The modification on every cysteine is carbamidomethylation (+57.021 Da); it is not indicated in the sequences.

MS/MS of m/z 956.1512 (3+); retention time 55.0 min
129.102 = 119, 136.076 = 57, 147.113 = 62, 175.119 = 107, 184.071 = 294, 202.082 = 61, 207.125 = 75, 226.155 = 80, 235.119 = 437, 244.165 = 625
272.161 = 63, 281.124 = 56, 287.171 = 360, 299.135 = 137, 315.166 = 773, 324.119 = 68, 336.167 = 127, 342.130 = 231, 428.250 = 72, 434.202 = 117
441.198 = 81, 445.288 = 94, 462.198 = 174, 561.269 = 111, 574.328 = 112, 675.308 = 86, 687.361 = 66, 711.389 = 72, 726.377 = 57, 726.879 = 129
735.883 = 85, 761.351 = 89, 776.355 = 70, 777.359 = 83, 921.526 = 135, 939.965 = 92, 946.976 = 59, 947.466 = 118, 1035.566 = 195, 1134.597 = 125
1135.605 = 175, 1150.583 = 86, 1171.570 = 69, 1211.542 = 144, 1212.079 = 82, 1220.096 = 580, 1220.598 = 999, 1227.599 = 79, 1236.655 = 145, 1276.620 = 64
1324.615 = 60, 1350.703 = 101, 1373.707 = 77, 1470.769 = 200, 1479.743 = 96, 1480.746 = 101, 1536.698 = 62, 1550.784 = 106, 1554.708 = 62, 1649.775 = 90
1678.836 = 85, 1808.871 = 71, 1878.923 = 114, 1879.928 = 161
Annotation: {"y1": 175.119, "y4": 445.288, "y5": 574.328, "y6": 711.389, "y8": 921.526, "y9": 1035.566, "y10": 1150.583, "y12": 1350.703, "y13": 1479.743, "y14": 1550.784, "y15": 1678.836, "y17": 1878.923, "y17^2": 939.965, "y21^2": 1171.570, "y22^2": 1220.096, "b2": 202.082, "b3": 315.166, "b4": 428.250, "b7": 726.377, "b2-H2O": 184.071, "a3": 287.171, "internal PSN-H2O": 281.124, "internal PSN": 299.135, "internal PSNY": 462.198, "internal PSNYV": 561.269, "Y immonium": 136.076, "y22^2+i": 1220.598, "y13+i": 1480.746, "y17+i": 1879.928}
Hits:
1. (carb)-TGLIPSNYVAEQAESIDNPLHEAAKR 99%
Theoretical neutral mass: 2865.4257 Da
Intensity explained: 56%
Bond coverage: 17 of 25
Species: Homo sapiens
Observed mass: 2865.432 Da

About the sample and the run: Organism of origin: Homo sapiens. Recorded for this sample: clinical group: histologically normal; time: fetal; material: testis; extract: basic reversed-phase peptide fractionation; method: basic reversed-phase fractionation, LTQ Orbitrap Elite; fraction: 05. The digestion used trypsin. The data were collected using HCD fragmentation.